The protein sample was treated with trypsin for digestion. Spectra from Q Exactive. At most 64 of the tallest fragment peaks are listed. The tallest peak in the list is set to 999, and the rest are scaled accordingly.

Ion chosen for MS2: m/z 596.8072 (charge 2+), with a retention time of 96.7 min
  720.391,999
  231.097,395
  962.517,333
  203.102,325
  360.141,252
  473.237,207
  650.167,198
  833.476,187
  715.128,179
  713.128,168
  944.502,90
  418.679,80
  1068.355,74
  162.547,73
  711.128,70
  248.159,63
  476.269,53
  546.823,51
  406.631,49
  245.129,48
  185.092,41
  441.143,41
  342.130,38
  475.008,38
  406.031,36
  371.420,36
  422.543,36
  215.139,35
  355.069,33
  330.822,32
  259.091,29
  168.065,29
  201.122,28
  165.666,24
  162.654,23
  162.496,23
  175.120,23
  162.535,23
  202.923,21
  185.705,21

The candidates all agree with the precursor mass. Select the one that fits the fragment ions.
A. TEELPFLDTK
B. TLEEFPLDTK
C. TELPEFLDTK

Final answer: A, TEELPFLDTK. Number of matched b and y ions: 7 for A, 4 for B and 4 for C.

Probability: 0.99
Fragment annotation: y2 at 248.159, y4 at 476.269, y6 at 720.391, y7 at 833.476, y8 at 962.517, b2 at 231.097, b3 at 360.141, y8-H2O at 944.502, b3-H2O at 342.130, a2 at 203.102, int(PF) at 245.129, int(EE) at 259.091, int(PFLD) at 473.237